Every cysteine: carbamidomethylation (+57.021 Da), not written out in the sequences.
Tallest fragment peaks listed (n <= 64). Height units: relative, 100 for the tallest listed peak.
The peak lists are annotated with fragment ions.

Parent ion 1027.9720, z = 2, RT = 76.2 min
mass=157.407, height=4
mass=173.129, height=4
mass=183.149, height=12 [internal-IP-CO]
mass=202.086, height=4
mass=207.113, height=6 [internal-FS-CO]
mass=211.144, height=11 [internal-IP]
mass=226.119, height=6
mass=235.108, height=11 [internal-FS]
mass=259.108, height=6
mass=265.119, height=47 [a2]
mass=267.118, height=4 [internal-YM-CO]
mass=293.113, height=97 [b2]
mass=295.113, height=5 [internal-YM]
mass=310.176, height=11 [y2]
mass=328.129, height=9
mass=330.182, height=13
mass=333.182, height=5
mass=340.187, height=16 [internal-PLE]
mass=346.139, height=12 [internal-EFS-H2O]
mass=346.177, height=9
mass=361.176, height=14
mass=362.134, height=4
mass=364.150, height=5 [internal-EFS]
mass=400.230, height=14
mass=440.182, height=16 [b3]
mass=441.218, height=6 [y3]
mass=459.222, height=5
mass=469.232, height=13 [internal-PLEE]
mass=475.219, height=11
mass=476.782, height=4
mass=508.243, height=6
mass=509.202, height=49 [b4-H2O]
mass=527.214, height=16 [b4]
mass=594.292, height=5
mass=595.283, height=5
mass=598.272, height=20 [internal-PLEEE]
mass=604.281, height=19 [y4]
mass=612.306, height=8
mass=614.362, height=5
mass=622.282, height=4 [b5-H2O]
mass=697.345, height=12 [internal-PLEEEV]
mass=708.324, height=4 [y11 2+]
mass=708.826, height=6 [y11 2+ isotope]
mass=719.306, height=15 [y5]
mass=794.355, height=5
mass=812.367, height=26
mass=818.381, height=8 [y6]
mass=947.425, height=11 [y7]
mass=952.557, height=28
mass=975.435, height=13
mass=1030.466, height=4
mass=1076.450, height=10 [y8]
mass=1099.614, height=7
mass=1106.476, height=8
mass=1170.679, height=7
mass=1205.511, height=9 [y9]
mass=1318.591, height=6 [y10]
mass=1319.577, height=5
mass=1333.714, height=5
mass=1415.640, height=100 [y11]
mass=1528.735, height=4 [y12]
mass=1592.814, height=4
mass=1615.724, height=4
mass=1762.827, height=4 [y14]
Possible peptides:
1) YEFSIPLEEEVDYMYK (0.99)
Modifications: none
Elemental formula: C96H135N17O31S
Precursor error: +3.1 ppm
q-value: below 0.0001
Measured neutral mass: 2053.929 Da

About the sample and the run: Digestion protease: trypsin. The fragments were produced by HCD.